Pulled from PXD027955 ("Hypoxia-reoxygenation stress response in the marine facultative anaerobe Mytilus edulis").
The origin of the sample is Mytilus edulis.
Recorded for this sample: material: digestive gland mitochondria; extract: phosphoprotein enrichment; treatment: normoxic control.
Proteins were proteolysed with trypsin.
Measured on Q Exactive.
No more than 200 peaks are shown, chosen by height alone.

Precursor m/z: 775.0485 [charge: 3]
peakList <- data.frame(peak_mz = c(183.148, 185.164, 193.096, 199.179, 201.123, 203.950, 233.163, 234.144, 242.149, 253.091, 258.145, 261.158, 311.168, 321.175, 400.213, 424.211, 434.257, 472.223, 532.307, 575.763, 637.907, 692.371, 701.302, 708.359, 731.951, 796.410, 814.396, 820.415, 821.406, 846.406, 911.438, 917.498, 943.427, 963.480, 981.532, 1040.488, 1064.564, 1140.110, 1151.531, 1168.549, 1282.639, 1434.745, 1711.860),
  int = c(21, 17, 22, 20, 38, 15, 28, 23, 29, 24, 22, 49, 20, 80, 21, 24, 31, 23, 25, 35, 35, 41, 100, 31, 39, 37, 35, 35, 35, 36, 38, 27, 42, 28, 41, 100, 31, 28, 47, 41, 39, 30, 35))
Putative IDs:
- VTQAADDIEVLQEDYQALSSK, probability 99%
Modifications: none | Formula: C99H159N25O39 | Calculated mass: 2322.1227 Da | Precursor mass error: +0.4 ppm | Intensity explained: 47% | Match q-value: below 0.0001 | From protein: EXOC1 (MEDL_20366, A0A8S3RHU5) | Taxon: Mytilus edulis | Stretches of unproven order: V1-T2, Q3-A4, A5-D7, V10-L11, Y15-A17, S20-K21
Marked peaks: y2 +SK at 234.144, y3 +S at 321.175, y4 +L at 434.257, y7 +YQA at 796.410, y8 +D at 911.438, y9 +E at 1040.488, y10 +Q at 1168.549, b2 +VT at 201.123, b4 +QA at 400.213, b7 +ADD at 701.302, b8 +I at 814.396, b9 +E at 943.427, y10-NH3 at 1151.531, y10-H2O^2+ at 575.763, b3-H2O at 311.168, int LQ at 242.149